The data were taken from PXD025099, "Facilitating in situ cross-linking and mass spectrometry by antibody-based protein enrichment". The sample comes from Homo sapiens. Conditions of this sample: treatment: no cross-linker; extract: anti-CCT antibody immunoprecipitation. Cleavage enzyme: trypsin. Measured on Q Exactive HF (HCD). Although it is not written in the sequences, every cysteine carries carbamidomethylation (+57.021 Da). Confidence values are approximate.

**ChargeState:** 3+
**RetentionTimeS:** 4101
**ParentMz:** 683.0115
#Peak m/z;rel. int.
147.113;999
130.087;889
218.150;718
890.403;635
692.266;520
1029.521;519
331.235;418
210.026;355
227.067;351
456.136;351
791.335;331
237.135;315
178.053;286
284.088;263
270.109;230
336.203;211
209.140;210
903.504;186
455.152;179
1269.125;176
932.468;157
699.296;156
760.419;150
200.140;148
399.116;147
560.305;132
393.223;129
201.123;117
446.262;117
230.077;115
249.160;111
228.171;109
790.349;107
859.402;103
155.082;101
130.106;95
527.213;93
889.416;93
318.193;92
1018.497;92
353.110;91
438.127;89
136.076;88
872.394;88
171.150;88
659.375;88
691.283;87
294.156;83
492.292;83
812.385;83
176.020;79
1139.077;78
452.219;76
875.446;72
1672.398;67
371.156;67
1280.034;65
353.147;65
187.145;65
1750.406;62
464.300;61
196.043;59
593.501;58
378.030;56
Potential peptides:
#1 EDGN(-17.03)GVHVVKPGDTVNDIAK: 65%
Peaks accounted for: y1-NH3 130.087 | y1 147.113 | internal-PG 155.082 | y2-H2O 200.140 | y2-NH3 201.123 | internal-VH-CO 209.140 | y2 218.150 | b2-H2O 227.067 | internal-VK 228.171 | internal-ND 230.077 | internal-VH 237.135 | internal-PGD 270.109 | b3-H2O 284.088 | internal-GVH 294.156 | y3 331.235 | internal-VHV 336.203 | internal-PGDT 371.156 | internal-GVHV 393.223 | b4 399.116 | b5-H2O 438.127 | y4 446.262 | b5 456.136 | internal-HVVK 464.300 | y5 560.305 | y6 659.375 | b7 692.266 | y7 760.419 | b8 791.335 | b9-H2O 872.394 | y8 875.446 | b9 890.403 | y9 932.468 | b10 1018.497 | y10 1029.521